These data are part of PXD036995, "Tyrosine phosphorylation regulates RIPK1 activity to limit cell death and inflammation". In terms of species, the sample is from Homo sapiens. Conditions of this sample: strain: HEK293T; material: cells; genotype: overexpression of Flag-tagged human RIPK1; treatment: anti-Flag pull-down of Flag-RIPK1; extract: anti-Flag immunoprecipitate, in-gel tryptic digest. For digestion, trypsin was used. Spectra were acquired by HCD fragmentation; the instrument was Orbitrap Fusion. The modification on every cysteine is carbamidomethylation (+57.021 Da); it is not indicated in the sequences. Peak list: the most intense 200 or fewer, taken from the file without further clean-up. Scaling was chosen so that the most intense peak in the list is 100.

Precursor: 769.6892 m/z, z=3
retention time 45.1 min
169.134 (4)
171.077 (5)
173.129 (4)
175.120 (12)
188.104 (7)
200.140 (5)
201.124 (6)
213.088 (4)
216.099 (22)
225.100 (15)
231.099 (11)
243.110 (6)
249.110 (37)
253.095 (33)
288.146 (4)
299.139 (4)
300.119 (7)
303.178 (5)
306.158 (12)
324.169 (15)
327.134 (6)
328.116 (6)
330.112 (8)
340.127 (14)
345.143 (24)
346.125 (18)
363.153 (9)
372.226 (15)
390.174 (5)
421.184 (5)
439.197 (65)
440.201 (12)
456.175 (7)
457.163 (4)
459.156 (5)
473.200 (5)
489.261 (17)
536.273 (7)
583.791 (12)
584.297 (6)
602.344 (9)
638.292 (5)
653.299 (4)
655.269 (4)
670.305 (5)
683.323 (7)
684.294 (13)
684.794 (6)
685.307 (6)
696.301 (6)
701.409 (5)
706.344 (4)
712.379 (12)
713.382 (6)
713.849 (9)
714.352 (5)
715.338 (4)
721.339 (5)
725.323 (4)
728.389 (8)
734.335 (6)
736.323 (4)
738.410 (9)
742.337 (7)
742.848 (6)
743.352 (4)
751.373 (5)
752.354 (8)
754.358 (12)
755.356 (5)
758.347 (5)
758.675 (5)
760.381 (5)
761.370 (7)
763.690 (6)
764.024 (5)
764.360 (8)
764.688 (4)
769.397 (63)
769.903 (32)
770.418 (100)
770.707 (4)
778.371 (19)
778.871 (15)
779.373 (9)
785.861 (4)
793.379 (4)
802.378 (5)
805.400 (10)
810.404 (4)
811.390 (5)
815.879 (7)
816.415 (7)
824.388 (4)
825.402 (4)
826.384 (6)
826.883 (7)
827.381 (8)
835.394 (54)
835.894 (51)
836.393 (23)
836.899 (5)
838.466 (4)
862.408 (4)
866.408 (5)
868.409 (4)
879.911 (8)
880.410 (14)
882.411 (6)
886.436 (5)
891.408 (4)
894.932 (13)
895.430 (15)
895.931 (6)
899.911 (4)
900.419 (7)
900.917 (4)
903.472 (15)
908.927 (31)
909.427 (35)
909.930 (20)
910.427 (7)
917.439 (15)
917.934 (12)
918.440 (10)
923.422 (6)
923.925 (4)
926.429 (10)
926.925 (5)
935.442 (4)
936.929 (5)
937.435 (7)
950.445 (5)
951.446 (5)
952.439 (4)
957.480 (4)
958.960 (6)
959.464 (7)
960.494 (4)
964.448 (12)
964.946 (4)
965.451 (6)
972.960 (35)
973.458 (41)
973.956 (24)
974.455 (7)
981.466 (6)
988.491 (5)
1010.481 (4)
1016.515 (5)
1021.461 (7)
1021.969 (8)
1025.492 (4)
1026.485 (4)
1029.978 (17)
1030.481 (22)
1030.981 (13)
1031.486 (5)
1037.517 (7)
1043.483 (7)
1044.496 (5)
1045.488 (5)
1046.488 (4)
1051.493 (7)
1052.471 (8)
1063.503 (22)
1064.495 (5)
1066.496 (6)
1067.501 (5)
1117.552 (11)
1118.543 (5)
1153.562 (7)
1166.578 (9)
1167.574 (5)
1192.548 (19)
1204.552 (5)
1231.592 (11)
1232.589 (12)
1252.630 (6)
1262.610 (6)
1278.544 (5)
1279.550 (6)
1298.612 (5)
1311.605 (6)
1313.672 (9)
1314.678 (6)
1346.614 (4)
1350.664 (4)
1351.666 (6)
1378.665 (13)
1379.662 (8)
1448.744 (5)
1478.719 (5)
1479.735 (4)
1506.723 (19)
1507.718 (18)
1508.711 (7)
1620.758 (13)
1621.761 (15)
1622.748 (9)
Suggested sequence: VSHDPFAQQRPYENFQNTE, 99%
Mods: none
Formula: C101H143N29O34
Intensity explained: 46%
Backbone bonds with an ion: 13 of 18
Species: Homo sapiens
Neutral mass: 2306.046 Da
Cleavage: one end was not made by the enzyme
Residues the ladder does not order: V1-H3, P5-F6, P11-Y12, T18-E19
What each peak is:
- y2+ +TE, 249.110
- y3+ +N, 363.153
- b3+ +VSH, 324.169
- b4+ +D, 439.197
- b6+ +PF, 683.323
- b7+ +A, 754.358
- b8+ +Q, 882.411
- b9+ +Q, 1010.481
- b10+ +R, 1166.578
- b10++, 583.791
- b12++ +PY, 713.849
- b13++ +E, 778.371
- b14++ +N, 835.394
- b15++ +F, 908.927
- b16++ +Q, 972.960
- b17++ +N, 1029.978
- y2-H2O+, 231.099
- y3-H2O+, 345.143
- y3-NH3+, 346.125
- y4-H2O+, 473.200
- y15-NH3++, 926.429
- y17-NH3++, 1052.471
- b3-H2O+, 306.158
- b4-H2O+, 421.184
- b14-H2O++, 826.384
- b14-NH3++, 826.883
- b15-NH3++, 900.419
- b16-NH3++, 964.448
- b17-NH3++, 1021.461
- precursor-H2O+++, 763.690
- internal-NT-CO, 188.104
- internal-DP, 213.088
- internal-NT, 216.099
- internal-SH, 225.100
- internal-QN, 243.110
- internal-HD, 253.095
- internal-SHD, 340.127
- internal-PFAQQR, 728.389
- b4+ M+1, 440.201
- b10++ M+1, 584.297
- b12++ M+1, 714.352
- b7+ M+1, 755.356
- precursor-H2O+++ M+1, 764.024
- precursor-H2O+++ M+2, 764.360
- precursor-H2O+++ M+3, 764.688
- b13++ M+1, 778.871
- b13++ M+2, 779.373
- b14-NH3++ M+1, 827.381
- b14++ M+1, 835.894
- b14++ M+2, 836.393
- b14++ M+3, 836.899
- b15-NH3++ M+1, 900.917
- b15++ M+1, 909.427
- b15++ M+2, 909.930
- b15++ M+3, 910.427
- y15-NH3++ M+1, 926.925
- b16-NH3++ M+1, 964.946
- b16-NH3++ M+2, 965.451
- b16++ M+1, 973.458
- b16++ M+2, 973.956
- b16++ M+3, 974.455
- b17-NH3++ M+1, 1021.969
- b17++ M+1, 1030.481
- b17++ M+2, 1030.981
- b17++ M+3, 1031.486
- b10+ M+1, 1167.574